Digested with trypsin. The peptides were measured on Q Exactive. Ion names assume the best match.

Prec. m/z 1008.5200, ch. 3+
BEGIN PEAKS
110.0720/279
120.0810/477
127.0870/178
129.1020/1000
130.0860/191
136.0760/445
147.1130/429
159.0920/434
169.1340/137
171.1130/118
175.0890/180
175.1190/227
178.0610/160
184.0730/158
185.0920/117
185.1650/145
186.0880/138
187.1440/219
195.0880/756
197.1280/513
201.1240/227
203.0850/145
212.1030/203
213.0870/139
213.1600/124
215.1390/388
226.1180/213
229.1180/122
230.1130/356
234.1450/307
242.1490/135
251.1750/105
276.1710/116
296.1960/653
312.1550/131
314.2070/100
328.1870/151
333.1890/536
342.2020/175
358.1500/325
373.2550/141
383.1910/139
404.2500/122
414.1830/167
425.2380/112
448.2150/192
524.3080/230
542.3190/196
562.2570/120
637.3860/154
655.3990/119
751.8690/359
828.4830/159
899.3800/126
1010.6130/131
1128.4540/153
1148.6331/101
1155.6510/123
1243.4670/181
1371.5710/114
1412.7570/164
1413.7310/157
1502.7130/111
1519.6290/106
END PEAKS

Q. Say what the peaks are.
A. y1 at 147.1130; y2 at 333.1890; y3 at 448.2150; y4 at 562.2570; y7 at 899.3800; y9 at 1128.4540; y10 at 1243.4670; y11 at 1371.5710; b2 at 215.1390; b3 at 314.2070; b5 at 542.3190; b6 at 655.3990; b9 at 1010.6130; y1-H2O at 129.1020; y1-NH3 at 130.0860; b2-H2O at 197.1280; b3-H2O at 296.1960; b5-H2O at 524.3080; b6-H2O at 637.3860; a2 at 187.1440; int(VA) at 171.1130; int(PD-CO) at 185.0920; int(VI-CO) at 185.1650; int(TV) at 201.1240; int(NP) at 212.1030; int(PD) at 213.0870; int(VI) at 213.1600; int(ID) at 229.1180; int(FK) at 276.1710; int(PDV) at 312.1550; int(VID) at 328.1870; int(IDL) at 342.2020; int(PDVA) at 383.1910; imm(F) at 120.0810; imm(Y) at 136.0760; imm(W) at 159.0920

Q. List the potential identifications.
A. LTVIDLLKNPDVALFKDDNSSYNDWK (high)

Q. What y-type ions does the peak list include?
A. y1, y2, y3, y4, y7, y9, y10 and y11.

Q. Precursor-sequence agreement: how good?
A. Since the calculated m/z is 1008.5169, the error works out to +3.1 ppm.

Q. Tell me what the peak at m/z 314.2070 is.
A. For m/z 314.2070, the assignment is b3: the first 3 residues (LTV), charge 1+.